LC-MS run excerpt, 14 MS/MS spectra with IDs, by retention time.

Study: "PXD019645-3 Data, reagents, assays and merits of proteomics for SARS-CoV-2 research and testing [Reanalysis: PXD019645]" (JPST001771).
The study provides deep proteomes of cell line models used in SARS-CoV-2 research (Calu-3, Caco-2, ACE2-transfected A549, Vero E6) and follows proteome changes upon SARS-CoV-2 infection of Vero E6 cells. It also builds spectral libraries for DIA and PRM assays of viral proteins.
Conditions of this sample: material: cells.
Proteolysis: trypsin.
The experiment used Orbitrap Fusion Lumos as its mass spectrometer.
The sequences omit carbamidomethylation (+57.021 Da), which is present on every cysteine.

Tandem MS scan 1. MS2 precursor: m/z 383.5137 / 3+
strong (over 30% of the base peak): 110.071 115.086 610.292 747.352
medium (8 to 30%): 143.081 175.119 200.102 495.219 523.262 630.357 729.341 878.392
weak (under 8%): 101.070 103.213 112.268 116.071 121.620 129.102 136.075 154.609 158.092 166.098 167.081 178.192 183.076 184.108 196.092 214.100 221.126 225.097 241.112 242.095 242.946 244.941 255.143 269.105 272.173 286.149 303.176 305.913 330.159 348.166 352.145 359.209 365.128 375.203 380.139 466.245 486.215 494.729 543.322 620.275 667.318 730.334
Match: AAQMHSGYQR
Confidence in the match: almost certain
Lower-ranked matches: -
Labelled peaks: 175.119 [y1] | 303.176 [y2] | 466.245 [y3] | 523.262 [y4] | 610.292 [y5] | 747.352 [y6] | 878.392 [y7] | 143.081 [b2] | 158.092 [y1-NH3] | 286.149 [y2-NH3] | 729.341 [y6-H2O] | 494.729 [y8-H2O 2+] | 495.219 [y8-NH3 2+] | 115.086 [a2] | 200.102 [int AQ] | 225.097 [int HS] | 241.112 [int MH-CO] | 269.105 [int MH] | 101.070 [immonium Q] | 110.071 [immonium H] | 136.075 [immonium Y]

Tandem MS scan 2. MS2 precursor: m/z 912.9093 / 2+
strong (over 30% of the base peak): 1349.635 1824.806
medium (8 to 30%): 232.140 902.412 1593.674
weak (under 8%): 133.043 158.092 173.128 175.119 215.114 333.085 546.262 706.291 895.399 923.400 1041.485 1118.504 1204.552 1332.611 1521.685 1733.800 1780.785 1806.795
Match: VTCDGAYRPVCAQDGR
Confidence in the match: highly likely
Lower-ranked matches: -
Labelled peaks: 175.119 [y1] | 232.140 [y2] | 546.262 [y5] | 706.291 [y6] | 902.412 [y8] | 1349.635 [y12] | 923.400 [b8] | 1593.674 [b14] | 158.092 [y1-NH3] | 215.114 [y2-NH3] | 1041.485 [y9-NH3] | 1204.552 [y10-NH3] | 1332.611 [y12-NH3] | 173.128 [a2] | 1824.806 [prec] | 333.085 [int CDG] | 133.043 [immonium C(cam)]

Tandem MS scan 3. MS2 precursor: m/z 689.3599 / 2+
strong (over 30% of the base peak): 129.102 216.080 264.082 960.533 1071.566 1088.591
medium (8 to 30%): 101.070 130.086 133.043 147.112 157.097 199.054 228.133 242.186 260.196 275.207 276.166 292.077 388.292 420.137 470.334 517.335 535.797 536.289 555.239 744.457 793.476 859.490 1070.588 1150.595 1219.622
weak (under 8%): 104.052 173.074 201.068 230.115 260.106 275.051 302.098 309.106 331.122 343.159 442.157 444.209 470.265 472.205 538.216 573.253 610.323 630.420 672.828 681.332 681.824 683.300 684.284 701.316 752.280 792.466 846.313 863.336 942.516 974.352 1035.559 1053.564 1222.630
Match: GVADDQGQHPLLK
Confidence in the match: almost certain
Lower-ranked matches: -
Labelled peaks: 147.112 [y1] | 260.196 [y2] | 470.334 [y4] | 792.466 [y7] | 1035.559 [y9] | 1150.595 [y10] | 157.097 [b2] | 228.133 [b3] | 343.159 [b4] | 130.086 [y1-NH3] | 242.186 [y2-H2O] | 129.102 [a2] | 302.098 [int ADD] | 101.070 [immonium Q]

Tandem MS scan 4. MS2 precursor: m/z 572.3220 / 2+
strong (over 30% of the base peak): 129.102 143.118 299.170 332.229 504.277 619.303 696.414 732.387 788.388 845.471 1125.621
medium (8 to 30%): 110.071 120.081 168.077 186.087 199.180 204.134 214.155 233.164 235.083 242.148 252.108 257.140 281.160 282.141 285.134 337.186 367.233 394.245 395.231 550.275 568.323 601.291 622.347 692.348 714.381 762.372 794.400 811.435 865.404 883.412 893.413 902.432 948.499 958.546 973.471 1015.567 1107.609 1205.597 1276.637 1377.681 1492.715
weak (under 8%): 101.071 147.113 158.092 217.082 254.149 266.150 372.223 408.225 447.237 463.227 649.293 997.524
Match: QGILLDGDKGK
Confidence in the match: almost certain
Lower-ranked matches: -
Labelled peaks: 147.113 [y1] | 204.134 [y2] | 332.229 [y3] | 504.277 [y5] | 619.303 [y6] | 732.387 [y7] | 845.471 [y8] | 958.546 [y9] | 1015.567 [y10] | 186.087 [b2] | 299.170 [b3] | 997.524 [b10] | 129.102 [y1-H2O] | 601.291 [y6-H2O] | 714.381 [y7-H2O] | 168.077 [b2-H2O] | 281.160 [b3-H2O] | 282.141 [b3-NH3] | 394.245 [b4-H2O] | 395.231 [b4-NH3] | 794.400 [b8-H2O] | 101.071 [a1] | 158.092 [a2]

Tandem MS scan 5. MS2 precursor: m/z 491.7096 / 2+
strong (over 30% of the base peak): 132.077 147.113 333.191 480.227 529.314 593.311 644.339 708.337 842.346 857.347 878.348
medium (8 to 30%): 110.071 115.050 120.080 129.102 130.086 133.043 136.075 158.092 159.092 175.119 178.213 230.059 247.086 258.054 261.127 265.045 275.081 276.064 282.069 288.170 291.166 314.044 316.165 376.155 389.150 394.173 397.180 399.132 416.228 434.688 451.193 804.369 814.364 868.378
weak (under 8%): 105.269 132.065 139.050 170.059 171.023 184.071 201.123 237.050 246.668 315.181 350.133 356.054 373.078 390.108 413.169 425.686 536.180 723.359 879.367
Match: NCDLM(ox)WK
Confidence in the match: almost certain
Lower-ranked matches: -
Labelled peaks: 147.113 [y1] | 333.191 [y2] | 480.227 [y3] | 593.311 [y4] | 708.337 [y5] | 434.688 [y6 2+] | 275.081 [b2] | 390.108 [b3] | 129.102 [y1-H2O] | 130.086 [y1-NH3] | 315.181 [y2-H2O] | 316.165 [y2-NH3] | 416.228 [y3-CH4SO] | 529.314 [y4-CH4SO] | 644.339 [y5-CH4SO] | 804.369 [y6-CH4SO] | 425.686 [y6-H2O 2+] | 258.054 [b2-NH3] | 373.078 [b3-NH3] | 247.086 [a2] | 261.127 [int LM(ox)] | 276.064 [int CD] | 376.155 [int DLM(ox)] | 389.150 [int CDL] | 536.180 [int CDLM(ox)] | 133.043 [immonium C(cam)] | 159.092 [immonium W]

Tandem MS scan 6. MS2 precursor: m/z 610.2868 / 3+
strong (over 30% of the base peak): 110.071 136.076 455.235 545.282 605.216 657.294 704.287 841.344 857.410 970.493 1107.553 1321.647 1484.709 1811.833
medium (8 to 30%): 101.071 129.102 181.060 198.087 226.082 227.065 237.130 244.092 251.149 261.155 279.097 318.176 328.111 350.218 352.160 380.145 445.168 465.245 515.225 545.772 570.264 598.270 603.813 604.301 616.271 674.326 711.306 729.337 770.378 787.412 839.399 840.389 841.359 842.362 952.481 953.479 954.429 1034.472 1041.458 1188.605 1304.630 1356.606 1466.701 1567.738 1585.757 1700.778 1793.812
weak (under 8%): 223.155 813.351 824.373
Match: QDTYDVHLSLSDHGNK
Confidence in the match: almost certain
Lower-ranked matches: -
Labelled peaks: 261.155 [y2] | 318.176 [y3] | 455.235 [y4] | 570.264 [y5] | 657.294 [y6] | 770.378 [y7] | 857.410 [y8] | 970.493 [y9] | 1107.553 [y10] | 603.813 [y11 2+] | 1321.647 [y12] | 1484.709 [y13] | 1585.757 [y14] | 1700.778 [y15] | 244.092 [b2] | 129.102 [y1-H2O] | 839.399 [y8-H2O] | 840.389 [y8-NH3] | 952.481 [y9-H2O] | 545.772 [y10-NH3 2+] | 1188.605 [y11-H2O] | 1304.630 [y12-NH3] | 1466.701 [y13-H2O] | 1567.738 [y14-H2O] | 226.082 [b2-H2O] | 227.065 [b2-NH3] | 328.111 [b3-NH3] | 605.216 [b5-H2O] | 704.287 [b6-H2O] | 841.344 [b7-H2O] | 954.429 [b8-H2O] | 1041.458 [b9-H2O] | 1356.606 [b12-H2O] | 101.071 [a1] | 223.155 [int HL-CO] | 251.149 [int HL] | 279.097 [int YD] | 350.218 [int VHL] | 352.160 [int DVH] | 380.145 [int DTY] | 465.245 [int DVHL] | 515.225 [int YDVH] | 110.071 [immonium H] | 136.076 [immonium Y] | 953.479 [y9-H2O iso1]

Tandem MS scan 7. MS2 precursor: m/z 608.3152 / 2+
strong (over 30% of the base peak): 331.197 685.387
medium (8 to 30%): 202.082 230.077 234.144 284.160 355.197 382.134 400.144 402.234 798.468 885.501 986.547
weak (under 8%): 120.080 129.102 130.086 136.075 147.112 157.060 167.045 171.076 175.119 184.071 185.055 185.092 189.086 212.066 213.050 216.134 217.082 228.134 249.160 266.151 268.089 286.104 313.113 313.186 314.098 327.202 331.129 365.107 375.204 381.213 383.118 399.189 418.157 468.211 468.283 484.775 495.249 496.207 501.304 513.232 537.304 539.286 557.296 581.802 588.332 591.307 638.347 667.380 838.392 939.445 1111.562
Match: NDTSLPSVAPSK
Confidence in the match: almost certain
Lower-ranked matches: -
Labelled peaks: 147.112 [y1] | 234.144 [y2] | 331.197 [y3] | 402.234 [y4] | 501.304 [y5] | 588.332 [y6] | 685.387 [y7] | 798.468 [y8] | 885.501 [y9] | 986.547 [y10] | 230.077 [b2] | 418.157 [b4] | 129.102 [y1-H2O] | 130.086 [y1-NH3] | 216.134 [y2-H2O] | 313.186 [y3-H2O] | 667.380 [y7-H2O] | 484.775 [y10-H2O 2+] | 212.066 [b2-H2O] | 213.050 [b2-NH3] | 313.113 [b3-H2O] | 314.098 [b3-NH3] | 400.144 [b4-H2O] | 513.232 [b5-H2O] | 202.082 [a2] | 171.076 [int TS-H2O] | 185.092 [int PS] | 189.086 [int TS] | 217.082 [int DT] | 266.151 [int PSV-H2O] | 284.160 [int PSV] | 355.197 [int PSVA]

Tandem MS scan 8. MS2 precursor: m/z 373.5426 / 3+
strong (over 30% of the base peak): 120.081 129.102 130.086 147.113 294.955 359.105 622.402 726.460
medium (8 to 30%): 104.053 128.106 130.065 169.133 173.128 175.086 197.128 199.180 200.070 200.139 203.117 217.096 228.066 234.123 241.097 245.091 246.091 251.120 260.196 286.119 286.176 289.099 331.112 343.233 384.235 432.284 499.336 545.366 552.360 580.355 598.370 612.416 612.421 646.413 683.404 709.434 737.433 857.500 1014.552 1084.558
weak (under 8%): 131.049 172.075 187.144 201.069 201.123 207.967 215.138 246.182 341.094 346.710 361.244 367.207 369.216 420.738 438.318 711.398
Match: NFMNIRPVK
Confidence in the match: almost certain
Lower-ranked matches: -
Labelled peaks: 147.113 [y1] | 246.182 [y2] | 343.233 [y3] | 499.336 [y4] | 612.421 [y5] | 726.460 [y6] | 857.500 [y7] | 129.102 [y1-H2O] | 130.086 [y1-NH3] | 709.434 [y6-NH3] | 420.738 [y7-NH3 2+] | 245.091 [b2-NH3] | 234.123 [a2] | 384.235 [int NIR] | 104.053 [immonium M] | 120.081 [immonium F]

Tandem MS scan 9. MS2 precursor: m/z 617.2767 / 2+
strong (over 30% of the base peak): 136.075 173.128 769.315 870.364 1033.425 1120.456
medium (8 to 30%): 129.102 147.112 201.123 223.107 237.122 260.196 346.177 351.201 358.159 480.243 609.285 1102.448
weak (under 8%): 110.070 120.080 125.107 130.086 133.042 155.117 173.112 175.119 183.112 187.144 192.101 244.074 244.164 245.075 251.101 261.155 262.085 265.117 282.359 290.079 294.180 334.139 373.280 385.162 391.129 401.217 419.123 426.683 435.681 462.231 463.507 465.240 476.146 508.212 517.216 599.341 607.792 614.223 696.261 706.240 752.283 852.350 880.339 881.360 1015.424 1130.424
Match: LSYTCEEGFK
Confidence in the match: almost certain
Lower-ranked matches: -
Labelled peaks: 147.112 [y1] | 294.180 [y2] | 351.201 [y3] | 480.243 [y4] | 609.285 [y5] | 769.315 [y6] | 385.162 [y6 2+] | 870.364 [y7] | 435.681 [y7 2+] | 1033.425 [y8] | 517.216 [y8 2+] | 1120.456 [y9] | 201.123 [b2] | 129.102 [y1-H2O] | 130.086 [y1-NH3] | 462.231 [y4-H2O] | 752.283 [y6-NH3] | 852.350 [y7-H2O] | 426.683 [y7-H2O 2+] | 1015.424 [y8-H2O] | 508.212 [y8-H2O 2+] | 1102.448 [y9-H2O] | 183.112 [b2-H2O] | 346.177 [b3-H2O] | 173.128 [a2] | 223.107 [int SY-CO] | 237.122 [int YT-CO] | 244.074 [int TC-H2O] | 251.101 [int SY] | 262.085 [int TC] | 265.117 [int YT] | 290.079 [int CE] | 334.139 [int EGF] | 391.129 [int TCE] | 419.123 [int CEE] | 476.146 [int CEEG] | 120.080 [immonium F] | 133.042 [immonium C(cam)] | 136.075 [immonium Y]

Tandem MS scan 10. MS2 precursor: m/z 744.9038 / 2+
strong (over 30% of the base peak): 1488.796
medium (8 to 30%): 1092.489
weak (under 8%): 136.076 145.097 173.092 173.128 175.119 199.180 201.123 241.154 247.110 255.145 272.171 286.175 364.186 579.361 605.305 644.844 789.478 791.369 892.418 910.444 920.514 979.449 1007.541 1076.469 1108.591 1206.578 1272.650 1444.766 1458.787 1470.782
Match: SLYTSMARPPLPR
Confidence in the match: highly likely
Lower-ranked matches: -
Labelled peaks: 175.119 [y1] | 272.171 [y2] | 579.361 [y5] | 644.844 [y11 2+] | 201.123 [b2] | 364.186 [b3] | 910.444 [b8] | 255.145 [y2-NH3] | 789.478 [y7-NH3] | 920.514 [y8-NH3] | 1007.541 [y9-NH3] | 1108.591 [y10-NH3] | 173.128 [a2] | 1488.796 [prec] | 136.076 [immonium Y]

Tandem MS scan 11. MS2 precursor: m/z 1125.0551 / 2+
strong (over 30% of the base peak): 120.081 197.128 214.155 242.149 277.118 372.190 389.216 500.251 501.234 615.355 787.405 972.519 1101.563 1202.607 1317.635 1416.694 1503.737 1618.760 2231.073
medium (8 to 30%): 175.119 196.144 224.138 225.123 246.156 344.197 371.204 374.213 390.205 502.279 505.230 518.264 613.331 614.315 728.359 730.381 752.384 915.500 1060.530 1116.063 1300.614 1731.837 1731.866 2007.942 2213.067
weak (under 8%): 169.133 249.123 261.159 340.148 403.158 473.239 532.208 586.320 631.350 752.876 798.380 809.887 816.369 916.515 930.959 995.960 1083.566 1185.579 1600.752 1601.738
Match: QLFEIDSVDTEGKGDIQQAR
Confidence in the match: almost certain
Lower-ranked matches: -
Labelled peaks: 175.119 [y1] | 246.156 [y2] | 374.213 [y3] | 502.279 [y4] | 615.355 [y5] | 730.381 [y6] | 787.405 [y7] | 915.500 [y8] | 972.519 [y9] | 1101.563 [y10] | 1202.607 [y11] | 1317.635 [y12] | 1416.694 [y13] | 1503.737 [y14] | 1618.760 [y15] | 809.887 [y15 2+] | 1731.837 [y16] | 930.959 [y17 2+] | 2007.942 [y18] | 242.149 [b2] | 389.216 [b3] | 518.264 [b4] | 631.350 [b5] | 1185.579 [y11-NH3] | 1300.614 [y12-NH3] | 1600.752 [y15-H2O] | 1601.738 [y15-NH3] | 995.960 [y18-NH3 2+] | 224.138 [b2-H2O] | 225.123 [b2-NH3] | 371.204 [b3-H2O] | 372.190 [b3-NH3] | 500.251 [b4-H2O] | 501.234 [b4-NH3] | 613.331 [b5-H2O] | 614.315 [b5-NH3] | 728.359 [b6-H2O] | 816.369 [b7-NH3] | 214.155 [a2] | 1116.063 [prec-H2O 2+] | 249.123 [int FE-CO] | 261.159 [int LF] | 277.118 [int FE] | 390.205 [int LFE] | 505.230 [int FEID] | 120.081 [immonium F]

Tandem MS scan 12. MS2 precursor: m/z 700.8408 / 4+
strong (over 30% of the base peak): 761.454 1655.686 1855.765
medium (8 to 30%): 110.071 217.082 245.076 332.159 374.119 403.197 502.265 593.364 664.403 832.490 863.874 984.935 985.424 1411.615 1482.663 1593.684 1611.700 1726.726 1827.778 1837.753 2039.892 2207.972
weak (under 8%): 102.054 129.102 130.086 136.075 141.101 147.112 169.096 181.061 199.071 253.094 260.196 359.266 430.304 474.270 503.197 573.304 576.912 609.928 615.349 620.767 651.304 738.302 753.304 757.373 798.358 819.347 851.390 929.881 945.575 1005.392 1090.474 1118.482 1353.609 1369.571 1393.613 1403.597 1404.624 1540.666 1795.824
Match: DEELEHHDIGLDHDAELAPAYAVLK
Confidence in the match: almost certain
Lower-ranked matches: -
Labelled peaks: 147.112 [y1] | 260.196 [y2] | 359.266 [y3] | 430.304 [y4] | 593.364 [y5] | 664.403 [y6] | 761.454 [y7] | 832.490 [y8] | 945.575 [y9] | 245.076 [b2] | 374.119 [b3] | 753.304 [b6] | 1005.392 [b8] | 503.197 [b8 2+] | 1118.482 [b9] | 1403.597 [b12] | 1540.666 [b13] | 1655.686 [b14] | 1726.726 [b15] | 863.874 [b15 2+] | 1855.765 [b16] | 984.935 [b17 2+] | 2039.892 [b18] | 2207.972 [b20] | 129.102 [y1-H2O] | 130.086 [y1-NH3] | 819.347 [b14-H2O 2+] | 1837.753 [b16-H2O] | 217.082 [a2] | 1090.474 [a9] | 1827.778 [a16] | 141.101 [int AP-CO] | 169.096 [int AP] | 253.094 [int HD] | 332.159 [int PAY] | 403.197 [int APAY] | 502.265 [int PAYAV] | 615.349 [int PAYAVL] | 102.054 [immonium E] | 110.071 [immonium H] | 136.075 [immonium Y]

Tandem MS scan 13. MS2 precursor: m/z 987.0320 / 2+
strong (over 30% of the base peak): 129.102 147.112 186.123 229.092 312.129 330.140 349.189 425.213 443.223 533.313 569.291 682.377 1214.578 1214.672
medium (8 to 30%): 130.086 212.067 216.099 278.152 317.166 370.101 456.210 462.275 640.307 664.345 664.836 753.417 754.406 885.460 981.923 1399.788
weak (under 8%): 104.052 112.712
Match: NNTLMGKPTEGALIALAMK
Confidence in the match: almost certain
Lower-ranked matches: -
Labelled peaks: 147.112 [y1] | 278.152 [y2] | 349.189 [y3] | 462.275 [y4] | 533.313 [y5] | 1214.672 [y12] | 1399.788 [y14] | 229.092 [b2] | 330.140 [b3] | 443.223 [b4] | 1214.578 [b12] | 129.102 [y1-H2O] | 130.086 [y1-NH3] | 212.067 [b2-NH3] | 312.129 [b3-H2O] | 425.213 [b4-H2O] | 186.123 [int GK] | 216.099 [int NT] | 317.166 [int MGK] | 456.210 [int PTEGA] | 569.291 [int PTEGAL] | 104.052 [immonium M]

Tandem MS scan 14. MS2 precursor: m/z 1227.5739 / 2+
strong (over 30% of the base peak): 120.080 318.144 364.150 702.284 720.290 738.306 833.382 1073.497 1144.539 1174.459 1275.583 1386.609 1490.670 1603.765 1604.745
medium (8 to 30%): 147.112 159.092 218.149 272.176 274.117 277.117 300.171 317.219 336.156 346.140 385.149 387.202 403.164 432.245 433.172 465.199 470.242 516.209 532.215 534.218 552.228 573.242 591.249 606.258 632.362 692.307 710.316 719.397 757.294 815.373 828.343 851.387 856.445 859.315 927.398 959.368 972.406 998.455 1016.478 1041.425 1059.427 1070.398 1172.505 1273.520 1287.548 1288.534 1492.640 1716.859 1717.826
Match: TSFESWIISQMAGCHSSIDVAK
Confidence in the match: almost certain
Lower-ranked matches: -
Labelled peaks: 147.112 [y1] | 218.149 [y2] | 317.219 [y3] | 432.245 [y4] | 632.362 [y6] | 719.397 [y7] | 856.445 [y8] | 1016.478 [y9] | 1073.497 [y10] | 1144.539 [y11] | 1275.583 [y12] | 1490.670 [y14] | 1603.765 [y15] | 1716.859 [y16] | 336.156 [b3] | 465.199 [b4] | 552.228 [b5] | 738.306 [b6] | 851.387 [b7] | 998.455 [y9-H2O] | 1386.609 [y13-NH3] | 318.144 [b3-H2O] | 534.218 [b5-H2O] | 720.290 [b6-H2O] | 833.382 [b7-H2O] | 710.316 [a6] | 272.176 [int WI-CO] | 274.117 [int SW] | 277.117 [int FE] | 300.171 [int WI] | 346.140 [int SFE-H2O] | 364.150 [int SFE] | 385.149 [int ESW-H2O] | 387.202 [int SWI] | 403.164 [int ESW] | 120.080 [immonium F] | 159.092 [immonium W]